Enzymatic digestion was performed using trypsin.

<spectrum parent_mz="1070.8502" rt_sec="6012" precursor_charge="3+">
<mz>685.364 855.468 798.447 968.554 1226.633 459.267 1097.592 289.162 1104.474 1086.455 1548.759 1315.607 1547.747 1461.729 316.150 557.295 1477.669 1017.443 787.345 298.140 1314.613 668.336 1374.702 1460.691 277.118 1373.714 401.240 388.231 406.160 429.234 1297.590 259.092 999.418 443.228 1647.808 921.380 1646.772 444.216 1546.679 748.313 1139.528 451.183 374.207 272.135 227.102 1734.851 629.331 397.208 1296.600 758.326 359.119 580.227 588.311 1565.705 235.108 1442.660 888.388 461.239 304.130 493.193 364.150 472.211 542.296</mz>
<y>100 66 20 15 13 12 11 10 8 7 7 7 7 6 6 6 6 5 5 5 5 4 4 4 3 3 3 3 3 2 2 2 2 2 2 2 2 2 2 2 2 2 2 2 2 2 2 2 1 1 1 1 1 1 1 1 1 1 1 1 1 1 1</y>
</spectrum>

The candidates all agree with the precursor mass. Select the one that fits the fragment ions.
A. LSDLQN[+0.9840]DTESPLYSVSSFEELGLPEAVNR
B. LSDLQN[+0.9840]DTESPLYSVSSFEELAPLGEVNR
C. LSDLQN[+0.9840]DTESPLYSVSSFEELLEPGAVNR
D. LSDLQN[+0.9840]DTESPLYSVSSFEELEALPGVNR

LSDLQN[+0.9840]DTESPLYSVSSFEELGLPEAVNR, labeled A. Looking at matched b and y ions, we get 21 for A, 17 for B, 18 for C and 18 for D.

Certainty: highly likely
Annotated peaks: [(685.364, "y6"), (855.468, "y8"), (798.447, "y7"), (968.554, "y9"), (1226.633, "y11"), (459.267, "y4"), (1097.592, "y10"), (289.162, "y2"), (1104.474, "b10"), (1086.455, "b10-18"), (1548.759, "y14+i"), (1315.607, "b12+i"), (1547.747, "y14"), (316.150, "b3"), (557.295, "b5"), (1477.669, "b13"), (1017.443, "b9"), (787.345, "b7"), (298.140, "b3-18"), (1314.613, "b12"), (668.336, "y6-17"), (277.118, "int FE"), (1373.714, "y12"), (401.240, "a4"), (388.231, "y3"), (406.160, "int FEE"), (429.234, "b4"), (1297.590, "b12-17"), (259.092, "int EE"), (999.418, "b9-18"), (1546.679, "b14-18"), (451.183, "int SSFE"), (374.207, "int PLY"), (272.135, "y2-17"), (227.102, "int PE"), (397.208, "int GLPE"), (1296.600, "b12-18"), (359.119, "int QN[+0.9840]D"), (588.311, "y5"), (235.108, "int SF"), (888.388, "b8"), (461.239, "int SPLY"), (493.193, "int SFEE"), (364.150, "int SFE")]